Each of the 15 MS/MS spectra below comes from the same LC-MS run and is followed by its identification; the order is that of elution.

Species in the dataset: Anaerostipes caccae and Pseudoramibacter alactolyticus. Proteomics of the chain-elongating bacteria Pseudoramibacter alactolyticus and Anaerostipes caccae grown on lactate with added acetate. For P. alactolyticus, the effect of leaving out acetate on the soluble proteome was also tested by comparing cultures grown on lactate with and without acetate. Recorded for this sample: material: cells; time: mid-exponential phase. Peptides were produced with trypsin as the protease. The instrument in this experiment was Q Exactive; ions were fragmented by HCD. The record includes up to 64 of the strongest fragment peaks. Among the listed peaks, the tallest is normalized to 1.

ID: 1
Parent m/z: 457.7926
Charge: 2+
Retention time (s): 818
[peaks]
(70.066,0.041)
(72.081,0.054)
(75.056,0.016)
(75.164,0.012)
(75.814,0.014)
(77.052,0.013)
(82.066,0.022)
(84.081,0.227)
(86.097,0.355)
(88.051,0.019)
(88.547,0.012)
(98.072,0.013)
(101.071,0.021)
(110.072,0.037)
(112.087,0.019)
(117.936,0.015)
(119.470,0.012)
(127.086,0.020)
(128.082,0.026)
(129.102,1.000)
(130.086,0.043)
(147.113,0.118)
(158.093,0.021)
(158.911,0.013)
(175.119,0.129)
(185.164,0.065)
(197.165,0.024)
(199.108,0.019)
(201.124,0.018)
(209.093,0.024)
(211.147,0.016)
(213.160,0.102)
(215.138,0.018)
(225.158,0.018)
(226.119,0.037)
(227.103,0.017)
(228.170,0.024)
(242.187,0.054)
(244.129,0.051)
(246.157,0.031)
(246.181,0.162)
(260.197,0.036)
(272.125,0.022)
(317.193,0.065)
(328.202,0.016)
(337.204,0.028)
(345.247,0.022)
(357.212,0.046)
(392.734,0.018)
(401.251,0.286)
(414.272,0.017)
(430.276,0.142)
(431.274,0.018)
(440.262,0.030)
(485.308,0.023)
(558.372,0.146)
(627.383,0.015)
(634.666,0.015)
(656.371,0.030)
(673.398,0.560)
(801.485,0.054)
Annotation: 175.12 is y(1) +R, 246.16 is y(2) +A, 317.19 is y(3) +A, 430.28 is y(4) +L, 558.37 is y(5) +K, 673.40 is y(6) +D, 337.20 is y(6)^2, 401.25 is y(7)^2 +K, 242.19 is b(2) +IK, 357.21 is b(3) +D, 485.31 is b(4) +K, 158.09 is y(1)-NH3, 656.37 is y(6)-NH3, 328.20 is y(6)-H2O^2, 392.73 is y(7)-NH3^2, 225.16 is b(2)-NH3, 244.13 is KD internal, 84.08 is immonium K-NH3, 86.10 is immonium L/I, 112.09 is immonium R-NH3
Matches:
1. IKDKLAAR (0.99)

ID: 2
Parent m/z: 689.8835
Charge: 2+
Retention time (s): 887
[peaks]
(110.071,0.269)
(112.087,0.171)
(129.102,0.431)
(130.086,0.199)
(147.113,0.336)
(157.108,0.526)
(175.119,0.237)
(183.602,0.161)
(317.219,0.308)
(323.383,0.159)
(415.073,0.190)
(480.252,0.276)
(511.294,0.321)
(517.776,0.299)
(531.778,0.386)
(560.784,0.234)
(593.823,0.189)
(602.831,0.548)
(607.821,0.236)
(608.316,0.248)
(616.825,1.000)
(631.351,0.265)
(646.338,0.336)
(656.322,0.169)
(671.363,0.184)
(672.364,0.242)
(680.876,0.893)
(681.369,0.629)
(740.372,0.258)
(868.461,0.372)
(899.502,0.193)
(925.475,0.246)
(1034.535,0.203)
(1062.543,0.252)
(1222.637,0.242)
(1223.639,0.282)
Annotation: 147.11 is y(1) +K, 317.22 is y(3) +GI, 511.29 is y(5) +GH, 899.50 is y(8) +PYK, 1222.64 is y(11) +PPE, 480.25 is b(4), 740.37 is b(6) +PY, 868.46 is b(7) +K, 925.48 is b(8) +G, 1062.54 is b(9) +H, 531.78 is b(9)^2, 616.83 is b(11)^2 +GI, 129.10 is y(1)-H2O, 130.09 is y(1)-NH3, 602.83 is y(11)-H2O^2, 607.82 is b(11)-H2O^2, 608.32 is b(11)-NH3^2, 680.88 is p-H2O^2, 681.37 is p-NH3^2, 110.07 is immonium H, 112.09 is immonium R-NH3, 1223.64 is y(11) isotope
Matches:
1. RPPEPYKGHGIK (0.99)

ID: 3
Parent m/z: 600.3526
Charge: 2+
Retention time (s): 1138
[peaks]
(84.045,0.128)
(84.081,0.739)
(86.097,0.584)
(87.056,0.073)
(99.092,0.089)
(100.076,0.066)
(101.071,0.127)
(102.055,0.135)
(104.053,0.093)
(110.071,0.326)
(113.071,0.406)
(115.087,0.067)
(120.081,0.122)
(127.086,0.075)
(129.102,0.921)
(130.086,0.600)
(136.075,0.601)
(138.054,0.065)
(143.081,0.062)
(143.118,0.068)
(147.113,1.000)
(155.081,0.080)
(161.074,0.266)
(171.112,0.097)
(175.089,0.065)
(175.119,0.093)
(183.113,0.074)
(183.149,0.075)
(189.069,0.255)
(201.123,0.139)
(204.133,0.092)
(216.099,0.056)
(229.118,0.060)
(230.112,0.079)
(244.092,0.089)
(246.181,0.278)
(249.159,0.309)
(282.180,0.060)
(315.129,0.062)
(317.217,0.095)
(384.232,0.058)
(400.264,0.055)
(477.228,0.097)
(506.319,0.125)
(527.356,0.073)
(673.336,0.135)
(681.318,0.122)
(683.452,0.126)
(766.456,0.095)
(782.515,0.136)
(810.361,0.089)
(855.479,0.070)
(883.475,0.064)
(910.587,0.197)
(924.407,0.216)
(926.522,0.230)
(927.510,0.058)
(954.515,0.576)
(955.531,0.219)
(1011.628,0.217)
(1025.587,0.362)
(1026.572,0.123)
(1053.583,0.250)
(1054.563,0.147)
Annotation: 147.11 is y(1) +K, 246.18 is y(2) +V, 317.22 is y(3) +A, 527.36 is y(5) +PL, 683.45 is y(6) +R, 782.52 is y(7) +V, 910.59 is y(8) +Q, 1011.63 is y(9) +T, 506.32 is y(9)^2, 189.07 is b(2) +GM, 673.34 is b(6), 883.48 is b(8) +PL, 954.52 is b(9) +A, 1053.58 is b(10) +V, 129.10 is y(1)-H2O, 130.09 is y(1)-NH3, 161.07 is a(2), 855.48 is a(8), 926.52 is a(9), 1025.59 is a(10), 143.12 is AV-CO internal, 171.11 is AV internal, 230.11 is TQ internal, 282.18 is PLA internal, 384.23 is QVR internal, 84.05 is immonium Q-NH3, 84.08 is immonium K-NH3, 86.10 is immonium L/I, 101.07 is immonium Q, 104.05 is immonium M
Matches:
1. GMTQVRPLAVK (0.99)

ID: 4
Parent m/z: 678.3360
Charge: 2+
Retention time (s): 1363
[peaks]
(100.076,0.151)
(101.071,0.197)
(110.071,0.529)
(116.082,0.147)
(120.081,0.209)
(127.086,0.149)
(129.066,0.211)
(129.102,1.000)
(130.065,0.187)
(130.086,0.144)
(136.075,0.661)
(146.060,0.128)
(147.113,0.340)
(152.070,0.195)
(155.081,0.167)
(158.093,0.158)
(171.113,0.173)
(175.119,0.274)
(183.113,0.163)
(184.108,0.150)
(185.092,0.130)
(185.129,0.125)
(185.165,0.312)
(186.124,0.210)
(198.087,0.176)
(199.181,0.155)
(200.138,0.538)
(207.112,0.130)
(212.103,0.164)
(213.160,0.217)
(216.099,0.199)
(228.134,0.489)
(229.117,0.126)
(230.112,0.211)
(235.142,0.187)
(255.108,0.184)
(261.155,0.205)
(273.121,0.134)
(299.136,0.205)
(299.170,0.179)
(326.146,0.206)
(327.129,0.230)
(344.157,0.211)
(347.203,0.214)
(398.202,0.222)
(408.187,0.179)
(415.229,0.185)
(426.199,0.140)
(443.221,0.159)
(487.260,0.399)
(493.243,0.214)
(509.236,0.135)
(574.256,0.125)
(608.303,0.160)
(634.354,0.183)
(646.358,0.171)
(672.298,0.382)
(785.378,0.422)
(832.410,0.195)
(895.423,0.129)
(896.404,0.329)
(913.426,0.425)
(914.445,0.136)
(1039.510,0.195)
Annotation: 147.11 is y(1) +K, 261.16 is y(2) +N, 408.19 is y(3) +M[Oxidation], 509.24 is y(4) +T, 672.30 is y(5) +Y, 785.38 is y(6) +L, 913.43 is y(7) +Q, 129.07 is b(2) +AG, 230.11 is b(3) +T, 344.16 is b(4) +N, 443.22 is b(5) +V, 129.10 is y(1)-H2O, 130.09 is y(1)-NH3, 608.30 is y(5)-CH4SO, 895.42 is y(7)-H2O, 896.40 is y(7)-NH3, 212.10 is b(3)-H2O, 326.15 is b(4)-H2O, 327.13 is b(4)-NH3, 426.20 is b(5)-NH3, 101.07 is a(2), 415.23 is a(5), 136.08 is immonium Y
Matches:
1. AGTNVQLYTM[Oxidation]NK (0.99)

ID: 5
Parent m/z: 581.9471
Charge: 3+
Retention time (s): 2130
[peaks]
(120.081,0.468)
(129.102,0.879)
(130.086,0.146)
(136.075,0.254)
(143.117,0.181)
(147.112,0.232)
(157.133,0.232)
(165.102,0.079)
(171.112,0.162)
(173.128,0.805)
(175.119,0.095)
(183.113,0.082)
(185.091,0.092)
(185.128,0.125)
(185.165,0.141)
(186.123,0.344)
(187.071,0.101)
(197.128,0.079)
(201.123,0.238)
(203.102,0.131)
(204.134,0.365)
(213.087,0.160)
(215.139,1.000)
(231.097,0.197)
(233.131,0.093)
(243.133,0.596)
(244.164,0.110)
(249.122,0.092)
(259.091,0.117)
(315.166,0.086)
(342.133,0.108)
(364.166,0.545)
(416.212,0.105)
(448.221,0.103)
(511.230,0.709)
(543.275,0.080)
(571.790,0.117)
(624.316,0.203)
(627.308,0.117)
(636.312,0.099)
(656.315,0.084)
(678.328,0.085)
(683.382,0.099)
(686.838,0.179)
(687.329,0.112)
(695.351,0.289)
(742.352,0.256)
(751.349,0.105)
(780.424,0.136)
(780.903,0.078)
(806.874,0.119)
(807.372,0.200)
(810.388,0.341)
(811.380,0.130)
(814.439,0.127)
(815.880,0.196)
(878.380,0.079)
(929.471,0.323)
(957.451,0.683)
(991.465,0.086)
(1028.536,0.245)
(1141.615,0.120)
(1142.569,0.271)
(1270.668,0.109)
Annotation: 147.11 is y(1) +K, 204.13 is y(2) +G, 364.17 is y(3) +C[Carbamidomethyl], 511.23 is y(4) +F, 624.32 is y(5) +I, 695.35 is y(6) +A, 810.39 is y(7) +D, 957.45 is y(8) +F, 543.28 is y(9)^2 +K, 1142.57 is y(10) +G, 571.79 is y(10)^2, 636.31 is y(11)^2 +E, 686.84 is y(12)^2 +T, 751.35 is y(13)^2 +E, 815.88 is y(14)^2 +E, 243.13 is b(2) +IE, 129.10 is y(1)-H2O, 130.09 is y(1)-NH3, 186.12 is y(2)-H2O, 678.33 is y(6)-NH3, 627.31 is y(11)-H2O^2, 742.35 is y(13)-H2O^2, 806.87 is y(14)-H2O^2, 807.37 is y(14)-NH3^2, 215.14 is a(2), 157.13 is AI-CO internal, 185.13 is AI internal, 187.07 is EG internal, 203.10 is ET-CO internal, 213.09 is ET-H2O internal, 231.10 is ET internal, 259.09 is EE internal, 315.17 is EGK internal, 416.21 is TEGK internal, 448.22 is GKFD internal, 120.08 is immonium F
Matches:
1. IEETEGKFDAIFC[Carbamidomethyl]GK (0.99)

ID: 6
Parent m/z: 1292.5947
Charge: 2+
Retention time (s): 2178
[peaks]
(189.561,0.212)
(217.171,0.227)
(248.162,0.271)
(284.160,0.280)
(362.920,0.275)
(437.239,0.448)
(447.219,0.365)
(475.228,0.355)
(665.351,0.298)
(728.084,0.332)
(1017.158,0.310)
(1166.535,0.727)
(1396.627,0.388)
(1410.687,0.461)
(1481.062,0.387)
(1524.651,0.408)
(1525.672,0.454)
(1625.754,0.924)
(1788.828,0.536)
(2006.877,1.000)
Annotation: 248.16 is y(2) +TK, 1166.54 is y(10), 1396.63 is y(12) +TE, 1625.75 is y(15) +TGA, 1788.83 is y(16) +Y, 2006.88 is y(18) +SM, 665.35 is b(6), 284.16 is b(3)-H2O, 447.22 is b(4)-H2O
Matches:
1. ITSYISMYTGATEVC[Carbamidomethyl]TDKEADTK (0.90)

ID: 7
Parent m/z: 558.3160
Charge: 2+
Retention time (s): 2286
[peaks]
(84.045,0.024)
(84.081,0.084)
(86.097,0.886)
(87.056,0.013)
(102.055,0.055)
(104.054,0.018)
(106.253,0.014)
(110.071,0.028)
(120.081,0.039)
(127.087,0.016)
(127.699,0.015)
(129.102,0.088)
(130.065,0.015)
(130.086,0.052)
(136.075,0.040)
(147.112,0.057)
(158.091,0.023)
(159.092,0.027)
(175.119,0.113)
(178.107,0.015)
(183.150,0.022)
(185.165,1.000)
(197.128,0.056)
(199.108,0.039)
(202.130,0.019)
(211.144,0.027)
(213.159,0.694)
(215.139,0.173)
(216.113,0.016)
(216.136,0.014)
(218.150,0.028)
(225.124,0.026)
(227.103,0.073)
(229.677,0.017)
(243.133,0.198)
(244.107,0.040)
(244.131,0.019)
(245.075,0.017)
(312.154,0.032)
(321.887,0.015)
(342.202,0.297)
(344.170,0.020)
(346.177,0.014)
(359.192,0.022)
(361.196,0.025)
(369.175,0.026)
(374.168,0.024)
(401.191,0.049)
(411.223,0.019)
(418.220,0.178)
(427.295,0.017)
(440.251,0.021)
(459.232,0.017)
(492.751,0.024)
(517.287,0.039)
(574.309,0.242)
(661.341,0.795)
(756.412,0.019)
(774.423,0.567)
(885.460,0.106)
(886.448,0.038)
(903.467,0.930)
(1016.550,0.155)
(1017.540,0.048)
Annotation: 175.12 is y(1) +R, 361.20 is y(2) +W, 418.22 is y(3) +G, 517.29 is y(4) +V, 574.31 is y(5) +G, 661.34 is y(6) +S, 774.42 is y(7) +I, 903.47 is y(8) +E, 1016.55 is y(9) +L, 213.16 is b(2) +VL, 342.20 is b(3) +E, 158.09 is y(1)-NH3, 344.17 is y(2)-NH3, 401.19 is y(3)-NH3, 756.41 is y(7)-H2O, 885.46 is y(8)-H2O, 886.45 is y(8)-NH3, 185.17 is a(2), 215.14 is LE-CO internal, 216.11 is GW-CO internal, 225.12 is LE-H2O internal, 243.13 is LE internal, 244.11 is GW internal, 84.05 is immonium E-H2O, 86.10 is immonium L/I, 102.06 is immonium E, 159.09 is immonium W
Matches:
1. VLEISGVGWR (0.99)

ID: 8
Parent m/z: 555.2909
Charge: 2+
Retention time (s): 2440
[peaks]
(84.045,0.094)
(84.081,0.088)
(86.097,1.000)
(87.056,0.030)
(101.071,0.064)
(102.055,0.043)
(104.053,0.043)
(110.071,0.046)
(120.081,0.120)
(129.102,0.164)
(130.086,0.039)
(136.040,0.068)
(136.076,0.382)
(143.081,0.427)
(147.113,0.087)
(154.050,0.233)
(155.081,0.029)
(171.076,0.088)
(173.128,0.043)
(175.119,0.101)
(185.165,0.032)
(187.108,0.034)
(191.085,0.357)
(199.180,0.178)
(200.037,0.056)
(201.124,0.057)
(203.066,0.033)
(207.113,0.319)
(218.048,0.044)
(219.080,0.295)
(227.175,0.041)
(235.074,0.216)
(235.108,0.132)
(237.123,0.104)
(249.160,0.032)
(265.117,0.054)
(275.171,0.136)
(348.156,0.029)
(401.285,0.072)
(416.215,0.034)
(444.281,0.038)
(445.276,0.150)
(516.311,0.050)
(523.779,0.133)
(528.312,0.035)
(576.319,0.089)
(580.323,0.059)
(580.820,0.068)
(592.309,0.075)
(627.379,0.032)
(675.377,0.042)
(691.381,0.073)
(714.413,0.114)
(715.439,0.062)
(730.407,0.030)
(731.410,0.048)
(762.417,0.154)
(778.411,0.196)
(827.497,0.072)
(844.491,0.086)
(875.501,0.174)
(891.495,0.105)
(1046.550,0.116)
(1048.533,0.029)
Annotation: 147.11 is y(1) +K, 275.17 is y(3) +GA, 445.28 is y(5) +GL, 576.32 is y(6) +M, 762.42 is y(8) +SV, 875.50 is y(9) +L, 235.07 is b(2) +SM[Oxidation], 348.16 is b(3) +L, 129.10 is y(1)-H2O, 130.09 is y(1)-NH3, 201.12 is y(2)-NH3, 171.08 is b(2)-CH4SO, 84.08 is immonium K-NH3, 86.10 is immonium L/I, 104.05 is immonium M
Matches:
1. SM[Oxidation]LSVMGLGAK (0.90)
2. SMLSVM[Oxidation]GLGAK (0.10)
The fragments leave the site open.

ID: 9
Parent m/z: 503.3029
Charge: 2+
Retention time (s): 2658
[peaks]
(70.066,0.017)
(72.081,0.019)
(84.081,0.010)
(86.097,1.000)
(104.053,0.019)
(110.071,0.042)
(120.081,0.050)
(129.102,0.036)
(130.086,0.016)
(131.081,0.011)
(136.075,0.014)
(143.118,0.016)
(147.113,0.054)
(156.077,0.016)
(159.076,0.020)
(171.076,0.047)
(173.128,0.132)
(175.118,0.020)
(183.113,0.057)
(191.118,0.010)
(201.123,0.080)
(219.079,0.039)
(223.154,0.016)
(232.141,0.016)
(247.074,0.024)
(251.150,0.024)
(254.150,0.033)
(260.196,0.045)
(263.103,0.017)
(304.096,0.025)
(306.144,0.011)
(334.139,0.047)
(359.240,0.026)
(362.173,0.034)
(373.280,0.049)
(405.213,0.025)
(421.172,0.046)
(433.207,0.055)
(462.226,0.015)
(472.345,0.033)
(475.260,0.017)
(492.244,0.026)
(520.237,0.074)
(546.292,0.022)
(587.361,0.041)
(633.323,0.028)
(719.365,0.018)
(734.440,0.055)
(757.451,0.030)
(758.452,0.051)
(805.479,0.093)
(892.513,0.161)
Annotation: 147.11 is y(1) +K, 260.20 is y(2) +L, 373.28 is y(3) +I, 472.35 is y(4) +V, 734.44 is y(6) +FD, 805.48 is y(7) +A, 892.51 is y(8) +S, 201.12 is b(2) +IS, 633.32 is b(6), 129.10 is y(1)-H2O, 130.09 is y(1)-NH3, 183.11 is b(2)-H2O, 254.15 is b(3)-H2O, 173.13 is a(2), 131.08 is SA-CO internal, 159.08 is SA internal, 263.10 is FD internal, 306.14 is SAF internal, 334.14 is AFD internal, 362.17 is FDV internal, 421.17 is SAFD internal, 433.21 is AFDV internal, 72.08 is immonium V, 84.08 is immonium K-NH3, 86.10 is immonium L/I, 120.08 is immonium F
Matches:
1. ISAFDVILK (0.99)

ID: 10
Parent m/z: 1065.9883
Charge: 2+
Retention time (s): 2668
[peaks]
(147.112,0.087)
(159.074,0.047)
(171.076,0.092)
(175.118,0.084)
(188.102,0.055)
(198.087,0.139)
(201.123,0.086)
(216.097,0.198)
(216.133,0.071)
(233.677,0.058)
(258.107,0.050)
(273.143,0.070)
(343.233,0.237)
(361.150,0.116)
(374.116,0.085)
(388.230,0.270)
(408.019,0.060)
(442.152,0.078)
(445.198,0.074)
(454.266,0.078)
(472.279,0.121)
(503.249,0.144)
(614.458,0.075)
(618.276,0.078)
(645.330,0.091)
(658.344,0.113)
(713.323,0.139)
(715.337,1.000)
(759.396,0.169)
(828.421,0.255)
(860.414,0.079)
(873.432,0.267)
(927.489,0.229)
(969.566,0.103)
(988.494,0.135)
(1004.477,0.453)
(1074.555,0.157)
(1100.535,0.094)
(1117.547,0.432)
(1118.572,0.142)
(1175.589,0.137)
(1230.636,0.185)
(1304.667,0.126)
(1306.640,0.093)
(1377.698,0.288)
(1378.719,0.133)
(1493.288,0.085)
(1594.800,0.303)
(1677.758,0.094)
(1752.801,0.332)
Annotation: 147.11 is y(1) +K, 343.23 is y(3) +PV, 472.28 is y(4) +E, 658.34 is y(6) +GE, 759.40 is y(7) +T, 873.43 is y(8) +N, 1004.48 is y(9) +M, 1117.55 is y(10) +L, 1230.64 is y(11) +L, 1377.70 is y(12) +F, 1752.80 is y(16), 216.10 is b(2) +NT, 454.27 is y(4)-H2O, 1100.54 is y(10)-NH3, 198.09 is b(2)-H2O, 361.15 is b(3)-H2O, 188.10 is a(2), 159.07 is GT internal
Matches:
1. NTYGTGC[Carbamidomethyl]FLLMNTGEEPVK (0.90)

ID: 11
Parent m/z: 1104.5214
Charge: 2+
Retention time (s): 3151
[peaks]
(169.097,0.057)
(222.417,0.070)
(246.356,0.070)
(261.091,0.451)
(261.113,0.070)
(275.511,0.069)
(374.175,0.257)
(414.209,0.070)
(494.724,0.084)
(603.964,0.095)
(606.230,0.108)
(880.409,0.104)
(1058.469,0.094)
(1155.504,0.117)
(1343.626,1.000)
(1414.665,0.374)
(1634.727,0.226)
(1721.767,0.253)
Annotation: 1343.63 is y(11), 1414.67 is y(12) +A, 1721.77 is y(15) +SGY, 261.09 is b(2) +ME, 374.18 is b(3) +I, 169.10 is AP internal
Matches:
1. MEILSGYAPSTTQFGEWYK (0.90)

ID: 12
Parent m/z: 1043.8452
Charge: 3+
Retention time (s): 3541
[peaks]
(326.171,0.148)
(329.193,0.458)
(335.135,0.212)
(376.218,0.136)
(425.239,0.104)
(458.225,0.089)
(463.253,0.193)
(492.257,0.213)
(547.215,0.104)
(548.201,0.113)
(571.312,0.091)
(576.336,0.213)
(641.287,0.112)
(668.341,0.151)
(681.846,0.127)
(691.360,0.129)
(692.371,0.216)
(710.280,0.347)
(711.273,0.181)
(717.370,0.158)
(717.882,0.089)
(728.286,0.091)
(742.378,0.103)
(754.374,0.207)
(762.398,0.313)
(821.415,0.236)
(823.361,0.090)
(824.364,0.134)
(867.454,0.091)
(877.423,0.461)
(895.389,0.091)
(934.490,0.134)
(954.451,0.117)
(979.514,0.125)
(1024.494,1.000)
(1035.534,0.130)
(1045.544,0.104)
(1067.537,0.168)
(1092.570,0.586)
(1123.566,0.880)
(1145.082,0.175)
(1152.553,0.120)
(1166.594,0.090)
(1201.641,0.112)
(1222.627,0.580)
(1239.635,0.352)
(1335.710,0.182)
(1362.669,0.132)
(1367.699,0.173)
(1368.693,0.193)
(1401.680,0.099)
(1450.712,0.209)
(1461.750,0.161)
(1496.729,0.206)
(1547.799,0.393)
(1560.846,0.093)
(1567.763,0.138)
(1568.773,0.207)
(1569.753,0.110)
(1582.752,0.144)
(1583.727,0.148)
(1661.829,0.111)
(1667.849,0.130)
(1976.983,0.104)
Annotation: 376.22 is y(4), 463.25 is y(5) +S, 576.34 is y(6) +L, 691.36 is y(7) +D, 762.40 is y(8) +A, 877.42 is y(9) +D, 1024.49 is y(10) +F, 1123.57 is y(11) +V, 1222.63 is y(12) +V, 1335.71 is y(13) +I, 1547.80 is y(15) +PD, 1661.83 is y(16) +N, 1145.08 is y(22)^2, 1201.64 is y(23)^2 +L, 1368.69 is y(26)^2 +GNY, 728.29 is b(6), 1582.75 is b(14), 954.45 is b(17)^2 +PDI, 717.37 is y(14)-NH3^2, 547.22 is b(5)-H2O, 548.20 is b(5)-NH3, 710.28 is b(6)-H2O, 823.36 is b(7)-H2O, 895.39 is b(8)-NH3, 326.17 is PDI internal, 335.14 is YGN internal, 425.24 is PDIV internal
Matches:
1. ETYGNYLAELGKENPDIVVFDADLSGATK (0.99)

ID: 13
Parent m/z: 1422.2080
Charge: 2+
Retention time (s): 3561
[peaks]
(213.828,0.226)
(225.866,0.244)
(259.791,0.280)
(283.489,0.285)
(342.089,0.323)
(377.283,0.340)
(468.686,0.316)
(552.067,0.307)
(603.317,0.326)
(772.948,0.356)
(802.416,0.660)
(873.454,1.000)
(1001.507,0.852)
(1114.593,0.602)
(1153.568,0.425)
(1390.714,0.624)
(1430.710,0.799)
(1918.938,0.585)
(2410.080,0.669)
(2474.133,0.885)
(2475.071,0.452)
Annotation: 603.32 is y(6), 802.42 is y(8) +AQ, 873.45 is y(9) +A, 1001.51 is y(10) +Q, 1114.59 is y(11) +L, 1430.71 is y(14) +GC[Carbamidomethyl]V, 1918.94 is y(18), 2474.13 is y(23), 1153.57 is b(11)
Matches:
1. AGIKPEDVDEVLM[Oxidation]GC[Carbamidomethyl]VLQAAQGQSVGR (0.90)

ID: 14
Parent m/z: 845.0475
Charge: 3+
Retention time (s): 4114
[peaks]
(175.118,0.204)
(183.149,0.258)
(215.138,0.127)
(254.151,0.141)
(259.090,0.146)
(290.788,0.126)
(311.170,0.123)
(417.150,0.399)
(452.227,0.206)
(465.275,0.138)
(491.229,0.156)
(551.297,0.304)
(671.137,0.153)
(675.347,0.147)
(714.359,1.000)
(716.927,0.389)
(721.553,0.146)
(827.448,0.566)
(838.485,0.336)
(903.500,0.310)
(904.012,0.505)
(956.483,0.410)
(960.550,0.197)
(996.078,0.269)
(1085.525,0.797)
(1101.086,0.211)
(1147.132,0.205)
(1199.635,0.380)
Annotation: 175.12 is y(1) +R, 452.23 is y(3) +NY, 551.30 is y(4) +V, 714.36 is y(5) +Y, 827.45 is y(6) +I, 956.48 is y(7) +E, 1085.53 is y(8) +E
Matches:
1. SSSSYTESVEDYIEEIYVNYR (0.90)

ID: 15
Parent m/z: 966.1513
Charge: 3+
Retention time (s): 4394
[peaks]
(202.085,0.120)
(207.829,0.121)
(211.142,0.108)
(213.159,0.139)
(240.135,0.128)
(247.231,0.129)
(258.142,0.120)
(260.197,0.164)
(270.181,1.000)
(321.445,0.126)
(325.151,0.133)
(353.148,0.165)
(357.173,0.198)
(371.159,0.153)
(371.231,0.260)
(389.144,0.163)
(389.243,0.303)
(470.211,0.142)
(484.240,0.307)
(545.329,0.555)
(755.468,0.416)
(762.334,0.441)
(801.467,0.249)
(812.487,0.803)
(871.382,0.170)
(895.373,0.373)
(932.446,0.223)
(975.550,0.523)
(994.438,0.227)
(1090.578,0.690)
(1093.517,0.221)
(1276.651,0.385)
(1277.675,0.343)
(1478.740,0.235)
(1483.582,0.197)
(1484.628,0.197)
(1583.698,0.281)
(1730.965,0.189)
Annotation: 260.20 is y(2) +IK, 389.24 is y(3) +E, 545.33 is y(5) +GV, 755.47 is y(7) +PI, 812.49 is y(8) +G, 975.55 is y(9) +Y, 1090.58 is y(10) +D, 1276.65 is y(11) +W, 270.18 is b(3) +GIV, 371.23 is y(3)-H2O, 211.14 is PI internal, 213.16 is IV internal, 371.16 is PGSE internal, 389.14 is SWD internal, 484.24 is PGSEI internal
Matches:
1. GIVFPGSEIYDGLANSWDYGPIGVEIK (0.90)